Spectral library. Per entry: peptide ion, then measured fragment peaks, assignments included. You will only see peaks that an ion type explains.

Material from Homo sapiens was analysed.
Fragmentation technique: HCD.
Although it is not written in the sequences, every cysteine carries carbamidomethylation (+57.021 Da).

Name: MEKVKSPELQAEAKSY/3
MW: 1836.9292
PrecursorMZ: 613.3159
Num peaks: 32
104.05 56 imm M
136.07 16 imm Y
182.08 30 y1
200.14 40 internal AK
227.10 13 internal PE
233.09 66 a2
261.09 40 b2
269.11 46 y2
389.18 18 b3
389.69 19 y7-H2O++
397.21 29 y3
400.22 14 internal AEAK
465.24 31 b8++
468.24 38 y4
488.25 32 b4
521.78 36 b9++
568.28 18 y10++
585.81 28 b10++
597.28 28 y5
607.64 24 prec-NH3+++
621.33 17 b11++
668.32 100 y6
675.85 17 y12++
703.38 23 b6
725.38 17 y13++
779.35 22 y7-NH3
789.43 38 y14++
796.38 39 y7
853.94 21 y15++
909.46 21 y8
929.47 32 b8
1042.55 24 b9
Confidence: very strong

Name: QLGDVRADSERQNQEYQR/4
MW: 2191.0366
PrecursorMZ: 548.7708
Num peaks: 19
101.07 11 a1
136.08 16 imm Y
175.12 9 y1
214.16 7 a2
224.14 5 b2-H2O
225.12 8 b2-NH3
396.19 22 b4-H2O
466.24 10 y3
544.27 33 prec-H2O++++
544.52 36 prec-NH3++++
560.60 7 y13+++
561.27 5 y8++
593.62 100 y14+++
595.29 5 y4
631.96 4 y15+++
650.97 36 y16+++
669.32 12 y10++
688.67 7 y17+++
762.35 4 y12++
Confidence: very strong

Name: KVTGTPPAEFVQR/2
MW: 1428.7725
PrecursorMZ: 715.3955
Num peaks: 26
175.12 5 y1
210.16 4 b2-H2O
211.14 1 b2-NH3
228.17 9 b2
260.12 2 internal TGT
303.18 1 y2
329.22 4 b3
359.20 3 internal VTGT
386.24 3 b4
395.19 1 internal PPAE
459.29 10 a5
469.28 14 b5-H2O
472.26 21 y8++
487.29 19 b5
549.32 7 y4
592.81 1 y11-H2O++
706.39 18 prec-H2O++
749.40 3 y6
846.45 13 y7
926.48 5 y8-NH3
943.50 100 y8
1044.55 8 y9
1101.57 16 y10
1184.62 3 y11-H2O
1202.62 43 y11
1301.69 11 y12
Confidence: very strong

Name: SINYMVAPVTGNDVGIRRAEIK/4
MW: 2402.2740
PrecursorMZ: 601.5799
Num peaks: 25
129.10 30 y1-H2O
130.09 14 y1-NH3
136.08 21 imm Y
143.12 17 internal VA-CO
147.11 37 y1
169.13 29 internal PV-CO
171.11 13 internal VA
173.13 93 a2
197.13 20 internal PV
201.12 47 b2
250.12 30 internal NY-CO
278.11 19 internal NY
315.17 15 b3
409.15 19 internal NYM
521.34 22 y9++
542.31 49 y15+++
664.38 21 y12++
672.36 25 b19+++
714.90 90 y13++
764.43 24 y14++
812.96 100 y15++
848.48 45 y16++
898.02 25 y17++
963.54 15 y18++
964.04 19 y18++ 13C
Confidence: very strong